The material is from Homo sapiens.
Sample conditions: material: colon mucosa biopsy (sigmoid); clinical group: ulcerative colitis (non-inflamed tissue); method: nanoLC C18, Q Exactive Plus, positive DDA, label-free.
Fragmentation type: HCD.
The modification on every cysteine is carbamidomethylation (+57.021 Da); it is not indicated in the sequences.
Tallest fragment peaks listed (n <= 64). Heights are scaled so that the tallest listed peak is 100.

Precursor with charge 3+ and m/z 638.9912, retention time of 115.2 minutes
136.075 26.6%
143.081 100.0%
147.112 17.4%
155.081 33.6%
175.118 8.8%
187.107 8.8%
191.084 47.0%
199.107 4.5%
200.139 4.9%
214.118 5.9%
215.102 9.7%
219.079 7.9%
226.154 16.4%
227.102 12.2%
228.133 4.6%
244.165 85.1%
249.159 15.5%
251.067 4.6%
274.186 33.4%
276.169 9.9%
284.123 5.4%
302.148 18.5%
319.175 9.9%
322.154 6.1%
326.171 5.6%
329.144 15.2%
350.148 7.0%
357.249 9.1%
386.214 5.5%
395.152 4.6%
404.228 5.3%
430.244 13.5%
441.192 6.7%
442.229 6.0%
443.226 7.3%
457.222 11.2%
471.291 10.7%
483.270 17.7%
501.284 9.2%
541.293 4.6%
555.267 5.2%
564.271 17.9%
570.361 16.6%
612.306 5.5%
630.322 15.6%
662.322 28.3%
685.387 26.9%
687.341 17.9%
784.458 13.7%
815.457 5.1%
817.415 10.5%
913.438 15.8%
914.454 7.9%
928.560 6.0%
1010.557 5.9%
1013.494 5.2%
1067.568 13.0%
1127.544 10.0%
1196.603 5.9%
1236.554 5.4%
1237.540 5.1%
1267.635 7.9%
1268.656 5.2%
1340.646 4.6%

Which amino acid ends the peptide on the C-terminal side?
K = lysine.

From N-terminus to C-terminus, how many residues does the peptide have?
18 residues in total.

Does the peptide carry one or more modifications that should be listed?
No.

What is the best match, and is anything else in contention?
SMPGFKAEGPEVDVNLPK, probability 99%

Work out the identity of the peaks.
- 147.112: y1
- 191.084: a2
- 219.079: b2
- 226.154: y2-H2O
- 244.165: y2
- 284.123: int. EGP
- 302.148: int. PGF
- 326.171: int. PEV
- 329.144: int. DVN
- 357.249: y3
- 404.228: int. GFKA
- 430.244: int. PGFK
- 442.229: int. DVNL
- 471.291: y4
- 501.284: int. PGFKA
- 570.361: y5
- 630.322: int. PGFKAE
- 685.387: y6
- 784.458: y7
- 1010.557: y9
- 1067.568: y10
- 1196.603: y11
- 1267.635: y12

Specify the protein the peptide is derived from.
Neuroblast differentiation-associated protein AHNAK (AHNAK, Q09666), residues 886 to 903.